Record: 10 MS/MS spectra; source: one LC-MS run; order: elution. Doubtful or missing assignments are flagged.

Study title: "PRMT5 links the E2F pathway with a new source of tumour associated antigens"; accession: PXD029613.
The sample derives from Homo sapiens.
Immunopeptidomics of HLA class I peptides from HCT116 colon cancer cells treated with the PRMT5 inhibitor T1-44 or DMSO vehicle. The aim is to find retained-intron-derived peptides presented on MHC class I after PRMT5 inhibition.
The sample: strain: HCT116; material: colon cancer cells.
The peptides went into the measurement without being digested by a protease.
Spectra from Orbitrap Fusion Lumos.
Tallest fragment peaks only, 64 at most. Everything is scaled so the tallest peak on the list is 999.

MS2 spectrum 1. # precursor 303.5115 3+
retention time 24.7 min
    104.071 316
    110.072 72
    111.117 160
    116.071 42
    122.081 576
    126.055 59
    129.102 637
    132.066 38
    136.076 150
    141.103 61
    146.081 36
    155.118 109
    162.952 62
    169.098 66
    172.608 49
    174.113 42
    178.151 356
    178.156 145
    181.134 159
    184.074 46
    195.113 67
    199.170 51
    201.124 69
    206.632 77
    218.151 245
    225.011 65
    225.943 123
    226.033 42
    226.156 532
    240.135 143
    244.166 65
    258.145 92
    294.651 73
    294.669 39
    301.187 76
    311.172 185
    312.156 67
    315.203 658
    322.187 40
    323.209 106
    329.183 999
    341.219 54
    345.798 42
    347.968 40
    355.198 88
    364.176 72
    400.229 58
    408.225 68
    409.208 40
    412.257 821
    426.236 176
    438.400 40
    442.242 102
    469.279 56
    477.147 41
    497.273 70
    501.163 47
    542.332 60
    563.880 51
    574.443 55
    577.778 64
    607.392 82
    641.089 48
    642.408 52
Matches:
1. KEAPAPPKA, confident, 99%
Modifications: none | Matched intensity: 51% | Species: Homo sapiens | Residues the ladder does not order: K1-E2, K8-A9
Ions assigned:
ion	m/z
int AP-CO	141.103
int AP	169.098
int PP	195.113
y2-NH3	201.124
y4^2	206.632
y2	218.151
int PK	226.156
b2-H2O	240.135
b2	258.145
a3	301.187
b3-H2O	311.172
b3-NH3	312.156
y3	315.203
int PPK	323.209
b3	329.183
b4-H2O	408.225
b4-NH3	409.208
y4	412.257
b4	426.236
a5	469.279
b5	497.273

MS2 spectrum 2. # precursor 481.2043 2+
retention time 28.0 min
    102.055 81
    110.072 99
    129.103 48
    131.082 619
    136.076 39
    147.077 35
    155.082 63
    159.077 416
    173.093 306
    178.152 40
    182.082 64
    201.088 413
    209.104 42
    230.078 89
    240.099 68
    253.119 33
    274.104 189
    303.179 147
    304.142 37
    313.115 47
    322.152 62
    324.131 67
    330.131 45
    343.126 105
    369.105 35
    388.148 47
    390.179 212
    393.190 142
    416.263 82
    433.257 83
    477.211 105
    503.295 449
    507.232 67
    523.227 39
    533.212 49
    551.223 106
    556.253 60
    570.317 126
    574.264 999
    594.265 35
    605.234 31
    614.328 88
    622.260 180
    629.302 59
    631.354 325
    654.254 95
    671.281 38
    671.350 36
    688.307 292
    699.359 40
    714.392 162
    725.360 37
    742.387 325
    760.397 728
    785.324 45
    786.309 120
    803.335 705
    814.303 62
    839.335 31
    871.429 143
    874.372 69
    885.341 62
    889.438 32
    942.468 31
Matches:
1. SADNPSHAY, confident, 99%
Modifications: none | Matched intensity: 47% | Species: Homo sapiens | Residues the ladder does not order: none
Ions assigned:
ion	m/z
imm H	110.072
a2	131.082
imm Y	136.076
b2	159.077
y1	182.082
int HA	209.104
int DN	230.078
y2	253.119
b3	274.104
int PSH-H2O	304.142
int PSH	322.152
b4	388.148
y3	390.179
int PSHA	393.190
y4	477.211
y5-H2O	556.253
y5	574.264
y6-NH3	671.281
y6	688.307
y7-H2O	785.324
y7-NH3	786.309
y7	803.335
y8	874.372

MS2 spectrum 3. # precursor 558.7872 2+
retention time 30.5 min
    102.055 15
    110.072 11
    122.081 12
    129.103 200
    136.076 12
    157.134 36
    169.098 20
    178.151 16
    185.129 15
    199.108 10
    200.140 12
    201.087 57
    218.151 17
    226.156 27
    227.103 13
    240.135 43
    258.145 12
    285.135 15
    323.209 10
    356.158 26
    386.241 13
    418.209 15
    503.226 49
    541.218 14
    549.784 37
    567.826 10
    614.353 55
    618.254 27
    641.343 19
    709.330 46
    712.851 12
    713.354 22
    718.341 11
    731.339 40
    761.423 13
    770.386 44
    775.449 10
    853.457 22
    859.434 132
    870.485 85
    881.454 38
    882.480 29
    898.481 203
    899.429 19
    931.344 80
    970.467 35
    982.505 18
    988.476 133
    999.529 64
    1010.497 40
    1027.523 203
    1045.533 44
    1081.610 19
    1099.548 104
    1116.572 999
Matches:
1. KEKLDFHEA, confident, 99%
Modifications: none | Matched intensity: 71% | Species: Homo sapiens | Residues the ladder does not order: none
Ions assigned:
ion	m/z
imm E	102.055
imm H	110.072
y2-H2O	201.087
b2-H2O	240.135
b2	258.145
y3	356.158
b3	386.241
y4	503.226
parent-H2O^2	549.784
b5	614.353
y5	618.254
y6	731.339
b6	761.423
y7	859.434
a7	870.485
b7-NH3	881.454
b7	898.481
y8-H2O	970.467
y8	988.476
a8	999.529
b8-NH3	1010.497
b8	1027.523
parent	1116.572

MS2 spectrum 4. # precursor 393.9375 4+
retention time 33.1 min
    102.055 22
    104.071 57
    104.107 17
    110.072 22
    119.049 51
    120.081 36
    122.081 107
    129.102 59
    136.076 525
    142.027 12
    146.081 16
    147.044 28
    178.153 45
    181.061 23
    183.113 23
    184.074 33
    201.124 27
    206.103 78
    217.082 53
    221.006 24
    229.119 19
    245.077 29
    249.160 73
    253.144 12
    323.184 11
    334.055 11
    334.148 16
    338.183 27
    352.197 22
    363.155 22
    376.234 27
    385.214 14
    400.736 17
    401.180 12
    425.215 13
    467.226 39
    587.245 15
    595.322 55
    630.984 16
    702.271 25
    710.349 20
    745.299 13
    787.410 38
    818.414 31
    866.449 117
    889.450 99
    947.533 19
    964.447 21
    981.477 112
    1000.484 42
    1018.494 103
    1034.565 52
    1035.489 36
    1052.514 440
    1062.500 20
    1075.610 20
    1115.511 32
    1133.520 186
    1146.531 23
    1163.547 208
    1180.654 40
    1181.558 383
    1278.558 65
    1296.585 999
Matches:
1. YLDEADRDKERY, confident, 99%
Modifications: none | Matched intensity: 66% | Species: Homo sapiens | Residues the ladder does not order: Y1-L2, R11-Y12
Ions assigned:
ion	m/z
imm E	102.055
imm Y	136.076
int LD-CO	201.124
int DE-CO	217.082
int LD	229.119
int DE	245.077
a2	249.160
y2	338.183
y6-NH3^2	425.215
y3	467.226
y4	595.322
y5	710.349
y6	866.449
y7-NH3	964.447
y7	981.477
y8-NH3	1035.489
y8	1052.514
y9-H2O	1163.547
y9	1181.558
y10	1296.585

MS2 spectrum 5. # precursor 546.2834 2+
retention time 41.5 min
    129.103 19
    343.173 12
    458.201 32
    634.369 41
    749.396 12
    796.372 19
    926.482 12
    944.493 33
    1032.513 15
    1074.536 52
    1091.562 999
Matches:
1. RADDARQLF, probable, 90%
Modifications: none | Matched intensity: 90% | Residues the ladder does not order: R1-D3, A5-L8
Ions assigned:
ion	m/z
b3	343.173
b4	458.201
y5	634.369
y6	749.396
b7-NH3	796.372
b8	926.482
parent	1091.562

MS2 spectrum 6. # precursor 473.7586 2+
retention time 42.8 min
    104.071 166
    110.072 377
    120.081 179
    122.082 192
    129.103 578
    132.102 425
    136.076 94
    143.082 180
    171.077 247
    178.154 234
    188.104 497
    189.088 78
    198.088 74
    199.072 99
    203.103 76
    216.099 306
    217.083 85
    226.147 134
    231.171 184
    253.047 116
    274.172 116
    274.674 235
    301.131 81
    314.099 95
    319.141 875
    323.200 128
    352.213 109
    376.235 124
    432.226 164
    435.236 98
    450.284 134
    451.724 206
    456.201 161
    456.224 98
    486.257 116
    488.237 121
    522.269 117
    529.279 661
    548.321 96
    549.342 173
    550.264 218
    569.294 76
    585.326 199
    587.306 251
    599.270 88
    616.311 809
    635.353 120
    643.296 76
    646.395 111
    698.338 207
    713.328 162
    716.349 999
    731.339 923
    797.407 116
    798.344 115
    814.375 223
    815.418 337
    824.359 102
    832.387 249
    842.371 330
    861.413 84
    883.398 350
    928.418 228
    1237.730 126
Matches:
1. TEKEVEVI, possible, 60%
2. TSILGDEVL, unlikely, 30%
More than one peptide fits the precursor and some of the fragments.
Ions assigned for the first candidate:
ion	m/z
y1	132.102
a2	203.103
y2	231.171
b4	488.237
b5-H2O	569.294
b5	587.306
b6-H2O	698.338
b6	716.349
b7-H2O	797.407
b7	815.418

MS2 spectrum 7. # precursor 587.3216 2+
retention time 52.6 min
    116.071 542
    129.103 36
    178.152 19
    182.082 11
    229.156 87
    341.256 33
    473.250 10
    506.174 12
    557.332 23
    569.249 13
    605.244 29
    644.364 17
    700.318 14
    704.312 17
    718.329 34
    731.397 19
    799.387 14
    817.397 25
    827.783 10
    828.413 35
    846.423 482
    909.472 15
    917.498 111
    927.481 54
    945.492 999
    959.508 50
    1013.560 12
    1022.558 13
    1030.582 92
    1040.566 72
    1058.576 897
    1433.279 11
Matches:
1. KLVSESSDVLP, confident, 99%
Modifications: none | Matched intensity: 91% | Species: Homo sapiens | Residues the ladder does not order: K1-V3, S4-E5
Ions assigned:
ion	m/z
y1	116.071
y2	229.156
b3	341.256
b9^2	473.250
b5	557.332
b6	644.364
b7	731.397
b8-H2O	828.413
b8	846.423
a9	917.498
b9-H2O	927.481
b9	945.492
a10	1030.582
b10-H2O	1040.566
b10	1058.576

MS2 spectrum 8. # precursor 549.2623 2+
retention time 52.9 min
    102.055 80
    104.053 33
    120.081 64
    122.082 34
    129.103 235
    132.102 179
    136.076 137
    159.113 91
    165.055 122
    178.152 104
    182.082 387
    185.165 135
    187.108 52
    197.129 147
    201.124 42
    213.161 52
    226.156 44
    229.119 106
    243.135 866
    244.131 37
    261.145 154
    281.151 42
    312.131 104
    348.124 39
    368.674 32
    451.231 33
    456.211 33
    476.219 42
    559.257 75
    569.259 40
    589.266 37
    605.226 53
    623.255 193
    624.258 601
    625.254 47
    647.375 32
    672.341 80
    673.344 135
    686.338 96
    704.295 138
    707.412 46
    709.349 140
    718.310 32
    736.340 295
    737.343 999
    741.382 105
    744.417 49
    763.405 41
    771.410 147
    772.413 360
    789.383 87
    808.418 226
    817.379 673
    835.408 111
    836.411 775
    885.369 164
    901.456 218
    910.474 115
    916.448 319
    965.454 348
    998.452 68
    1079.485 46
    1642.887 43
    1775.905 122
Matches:
1. VLDKDDMVY, confident, 99%
Modifications: none | Matched intensity: 21% | Species: Homo sapiens | Residues the ladder does not order: D3-D6
Ions assigned:
ion	m/z
imm M	104.053
imm Y	136.076
y1	182.082
a2	185.165
b2	213.161
y2	281.151
b6	686.338
a7	789.383
b7	817.379
y7	885.369
b8	916.448
y8	998.452

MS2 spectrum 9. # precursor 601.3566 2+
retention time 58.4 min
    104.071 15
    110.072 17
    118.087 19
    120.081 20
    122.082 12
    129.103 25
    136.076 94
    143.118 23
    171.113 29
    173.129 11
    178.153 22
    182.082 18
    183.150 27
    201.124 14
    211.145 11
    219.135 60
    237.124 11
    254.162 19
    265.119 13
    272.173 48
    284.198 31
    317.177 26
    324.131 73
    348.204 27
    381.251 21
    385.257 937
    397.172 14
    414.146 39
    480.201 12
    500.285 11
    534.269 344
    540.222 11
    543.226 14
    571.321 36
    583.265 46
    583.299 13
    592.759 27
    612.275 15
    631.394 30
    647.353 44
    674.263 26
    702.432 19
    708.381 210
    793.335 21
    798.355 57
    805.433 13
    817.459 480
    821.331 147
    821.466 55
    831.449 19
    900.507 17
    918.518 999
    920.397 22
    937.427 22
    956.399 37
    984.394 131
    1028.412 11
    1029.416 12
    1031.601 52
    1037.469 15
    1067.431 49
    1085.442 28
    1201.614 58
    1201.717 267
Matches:
1. GLIPIHADPRL, confident, 99%
Modifications: none | Matched intensity: 74% | Species: Homo sapiens | Residues the ladder does not order: G1-L2, P9-L11
Ions assigned:
ion	m/z
imm H	110.072
a2	143.118
b2	171.113
int IP-CO	183.150
int IP	211.145
int PR	254.162
b3	284.198
int HAD	324.131
int PIH	348.204
b4	381.251
y3	385.257
y4	500.285
int PIHAD	534.269
y5	571.321
b6	631.394
b7	702.432
y6	708.381
b8	817.459
y7	821.466
y8-H2O	900.507
y8	918.518
y9	1031.601
parent	1201.717
Another precursor seems to contribute: M[Oxidation]EHPYFYTV, 2+, precursor 601.76. Ions: y1 118.087, y2 219.135, b3 414.146, b5 674.263, b6 821.331, b7 984.394, b8 1085.442

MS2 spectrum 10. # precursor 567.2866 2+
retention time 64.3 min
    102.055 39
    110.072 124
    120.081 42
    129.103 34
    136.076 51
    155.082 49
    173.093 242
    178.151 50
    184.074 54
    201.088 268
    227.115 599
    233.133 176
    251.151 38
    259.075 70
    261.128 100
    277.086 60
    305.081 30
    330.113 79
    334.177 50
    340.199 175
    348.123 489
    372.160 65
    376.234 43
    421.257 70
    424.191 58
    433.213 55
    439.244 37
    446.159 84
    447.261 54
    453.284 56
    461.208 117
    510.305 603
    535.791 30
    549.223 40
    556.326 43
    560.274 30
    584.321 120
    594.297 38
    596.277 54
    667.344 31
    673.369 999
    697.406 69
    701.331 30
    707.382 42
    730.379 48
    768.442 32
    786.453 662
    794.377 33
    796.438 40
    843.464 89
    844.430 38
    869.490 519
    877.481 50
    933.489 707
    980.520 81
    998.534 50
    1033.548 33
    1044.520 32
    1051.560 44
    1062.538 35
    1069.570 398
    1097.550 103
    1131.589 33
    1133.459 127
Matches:
1. AEM[Oxidation]LYGLIHA, confident, 99%
Modifications: oxidation on M3 | Matched intensity: 78% | Species: Homo sapiens | Residues the ladder does not order: none
Ions assigned:
ion	m/z
imm E	102.055
imm H	110.072
imm Y	136.076
a2	173.093
b2	201.088
y2	227.115
int M[Oxidation]L-CO	233.133
int IH	251.151
int EM[Oxidation]-H2O	259.075
int M[Oxidation]L	261.128
int EM[Oxidation]	277.086
b3-H2O	330.113
int LYG	334.177
y3	340.199
b3	348.123
int GLIH	421.257
int M[Oxidation]LY	424.191
a4	433.213
int LYGL	447.261
y4	453.284
b4	461.208
y5	510.305
b5-CH4SO	560.274
y6	673.369
b7-CH4SO	730.379
y7	786.453
b7	794.377
b8-CH4SO	843.464
y8-CH4SO	869.490
y8	933.489
b9-CH4SO	980.520
y9-CH4SO	998.534
b9	1044.520
y9	1062.538